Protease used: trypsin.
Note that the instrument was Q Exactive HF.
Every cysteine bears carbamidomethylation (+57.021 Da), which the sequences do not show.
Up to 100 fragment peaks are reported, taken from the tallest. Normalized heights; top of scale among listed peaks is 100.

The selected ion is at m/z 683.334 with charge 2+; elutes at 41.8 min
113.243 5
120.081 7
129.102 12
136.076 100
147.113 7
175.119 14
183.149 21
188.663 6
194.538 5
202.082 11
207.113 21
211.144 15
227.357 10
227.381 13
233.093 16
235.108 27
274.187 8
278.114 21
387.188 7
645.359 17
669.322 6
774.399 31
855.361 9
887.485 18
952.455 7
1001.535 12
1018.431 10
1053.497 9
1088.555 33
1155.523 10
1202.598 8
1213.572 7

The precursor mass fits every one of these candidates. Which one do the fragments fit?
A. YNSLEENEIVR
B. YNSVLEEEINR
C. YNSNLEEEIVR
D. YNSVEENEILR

Select C (YNSNLEEEIVR). Matches (b and y ions) = 6 for A, 5 for B, 9 for C and 5 for D.

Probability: 99%
Interpreted peaks:
- imm Y, 136.076
- y1, 175.119
- int NS, 202.082
- y2, 274.187
- b2, 278.114
- y5, 645.359
- y6, 774.399
- y7, 887.485
- y8, 1001.535
- y9, 1088.555
- y10, 1202.598